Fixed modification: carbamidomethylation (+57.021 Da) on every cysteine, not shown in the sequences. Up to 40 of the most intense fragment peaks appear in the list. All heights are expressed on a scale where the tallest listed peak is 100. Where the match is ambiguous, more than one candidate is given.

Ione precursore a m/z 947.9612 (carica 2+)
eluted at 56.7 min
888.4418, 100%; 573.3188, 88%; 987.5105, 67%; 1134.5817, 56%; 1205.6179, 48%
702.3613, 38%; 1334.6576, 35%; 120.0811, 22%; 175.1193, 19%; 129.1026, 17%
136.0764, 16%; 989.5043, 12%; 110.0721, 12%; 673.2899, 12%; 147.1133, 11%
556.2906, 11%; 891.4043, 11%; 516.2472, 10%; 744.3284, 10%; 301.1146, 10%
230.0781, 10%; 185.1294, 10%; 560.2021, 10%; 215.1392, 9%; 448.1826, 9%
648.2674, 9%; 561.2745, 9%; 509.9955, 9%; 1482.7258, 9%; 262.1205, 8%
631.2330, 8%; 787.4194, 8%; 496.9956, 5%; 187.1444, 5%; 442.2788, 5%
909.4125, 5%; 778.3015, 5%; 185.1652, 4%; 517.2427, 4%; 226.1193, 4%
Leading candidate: IADNFEAFVWEPAMVR
Conf.: 99%
PTMs: none; Elemental formula: C88H127N21O24S; Error: -0.3 ppm; Intensity explained: 74%; Observed mass: 1893.908 Da; Order not fixed by the main ion series: I1-A2, D3-F5, P12-V15
Matched peaks:
m/z 120.0811: imm. F
m/z 175.1193: y1
m/z 185.1294: b2
m/z 230.0781: DN internal
m/z 262.1205: NF internal
m/z 301.1146: ADN internal
m/z 448.1826: ADNF internal
m/z 556.2906: y5-NH3
m/z 573.3188: y5
m/z 673.2899: b6-NH3
m/z 702.3613: y6
m/z 744.3284: b7-NH3
m/z 888.4418: y7
m/z 987.5105: y8
m/z 1134.5817: y9
m/z 1205.6179: y10
m/z 1334.6576: y11

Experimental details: The sample was prepared from Homo sapiens. How were the ions fragmented? By HCD.